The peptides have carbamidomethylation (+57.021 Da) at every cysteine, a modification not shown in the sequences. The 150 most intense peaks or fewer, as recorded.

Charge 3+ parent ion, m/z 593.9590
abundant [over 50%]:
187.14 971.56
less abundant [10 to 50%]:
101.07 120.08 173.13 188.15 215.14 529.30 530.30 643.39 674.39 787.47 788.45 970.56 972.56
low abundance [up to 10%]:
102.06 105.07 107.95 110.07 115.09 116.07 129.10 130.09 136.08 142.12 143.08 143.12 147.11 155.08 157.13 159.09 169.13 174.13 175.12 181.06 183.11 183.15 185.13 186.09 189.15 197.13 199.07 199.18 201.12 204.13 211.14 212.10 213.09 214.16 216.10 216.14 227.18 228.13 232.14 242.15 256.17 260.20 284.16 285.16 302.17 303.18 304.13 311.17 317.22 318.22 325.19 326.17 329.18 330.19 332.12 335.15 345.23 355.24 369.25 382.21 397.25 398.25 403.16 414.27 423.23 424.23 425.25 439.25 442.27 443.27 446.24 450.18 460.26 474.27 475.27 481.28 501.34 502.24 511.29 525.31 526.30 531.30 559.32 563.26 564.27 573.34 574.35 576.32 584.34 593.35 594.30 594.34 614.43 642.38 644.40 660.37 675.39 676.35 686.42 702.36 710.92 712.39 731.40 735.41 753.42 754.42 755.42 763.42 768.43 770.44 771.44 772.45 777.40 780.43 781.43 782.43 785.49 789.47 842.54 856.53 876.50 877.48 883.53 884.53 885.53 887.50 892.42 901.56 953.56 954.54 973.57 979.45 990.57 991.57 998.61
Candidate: ALGFGQQVSDTLLDCR - good
PTMs: only the fixed ones
Formula: C75H122N22O26S
Mass error: -3.9 ppm
Share of listed intensity explained: 11%
Bond coverage: 12 of 15
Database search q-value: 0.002
Protein match: Dynactin subunit 1 (DCTN1, P35458)
Location: 809-824
Protein's organism: Gallus gallus
Measured neutral mass: 1778.855 Da
Order taken from the database: A1-L2, F4-G5
Fragment annotation:
y1 175.12
y2 335.15
y3 450.18
y4 563.26
y5 676.35
y6 777.40
y7 892.42
y8 979.45
b2 185.13
b3 242.15
b5 446.24
b7 702.36
a2 157.13
a3 214.16
Q immonium 101.07
F immonium 120.08
y4 iso1 564.27

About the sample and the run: The sample: organism: Gallus gallus; fraction: high-pH fraction 7. The proteins were cleaved with trypsin. Instrument: Q Exactive (fragmentation by HCD).